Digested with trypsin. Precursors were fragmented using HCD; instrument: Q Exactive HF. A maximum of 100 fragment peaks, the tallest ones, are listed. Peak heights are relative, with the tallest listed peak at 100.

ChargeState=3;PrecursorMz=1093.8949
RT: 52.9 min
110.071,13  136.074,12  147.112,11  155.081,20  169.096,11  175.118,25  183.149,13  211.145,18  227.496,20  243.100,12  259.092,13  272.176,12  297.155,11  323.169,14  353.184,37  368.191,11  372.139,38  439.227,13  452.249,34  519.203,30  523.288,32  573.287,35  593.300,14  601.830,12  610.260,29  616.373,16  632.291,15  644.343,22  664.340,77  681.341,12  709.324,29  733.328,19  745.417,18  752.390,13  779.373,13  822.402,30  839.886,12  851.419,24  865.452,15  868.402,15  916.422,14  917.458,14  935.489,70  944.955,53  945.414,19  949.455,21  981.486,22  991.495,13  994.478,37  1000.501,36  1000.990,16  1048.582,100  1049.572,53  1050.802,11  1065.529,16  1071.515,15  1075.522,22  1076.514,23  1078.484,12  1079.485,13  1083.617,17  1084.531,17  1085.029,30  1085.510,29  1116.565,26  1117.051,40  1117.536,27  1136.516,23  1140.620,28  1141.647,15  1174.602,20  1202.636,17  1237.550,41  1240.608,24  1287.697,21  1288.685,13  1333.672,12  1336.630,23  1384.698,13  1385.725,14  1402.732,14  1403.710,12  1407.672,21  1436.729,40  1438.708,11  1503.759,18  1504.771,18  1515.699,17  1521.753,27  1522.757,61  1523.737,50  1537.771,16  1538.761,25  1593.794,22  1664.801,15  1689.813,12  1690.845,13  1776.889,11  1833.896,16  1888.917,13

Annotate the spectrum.
m/z 147.112: y1 +K
m/z 616.373: y5
m/z 745.417: y6 +E
m/z 1083.617: y9 +PQI
m/z 1140.620: y10 +G
m/z 1287.697: y11 +F
m/z 644.343: y11(2+)
m/z 1402.732: y12 +D
m/z 1503.759: y13 +T
m/z 1689.813: y15 +GE
m/z 1833.896: y17 +GS
m/z 917.458: y17(2+)
m/z 1116.565: y21(2+)
m/z 610.260: b7
m/z 709.324: b8 +V
m/z 822.402: b9 +L
m/z 935.489: b10 +L
m/z 1048.582: b11 +L
m/z 1202.636: b13 +PG
m/z 601.830: b13(2+)
m/z 1333.672: b14 +M
m/z 752.390: b16(2+) +LG
m/z 1776.889: b19 +SGE
m/z 1384.698: y12-H2O
m/z 1385.725: y12-NH3
m/z 110.071: imm(H)
m/z 1504.771: y13 iso1

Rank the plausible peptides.
  TGGGEHAVLLLPGMLGSGETDFGPQIENLNKK - 99%

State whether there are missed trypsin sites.
No cut occurred after K31, so the count is 1.

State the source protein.
Biphenyl hydrolase like (BPHL, F1MFG7), residues 68 to 99.

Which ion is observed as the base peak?
That peak, m/z 1048.582, is b11: the first 11 residues (TGGGEHAVLLL), charge 1+.

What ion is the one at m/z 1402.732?
m/z: 1402.732 | Ion: y12 | Description: the last 12 residues (DFGPQIENLNKK), charge 1+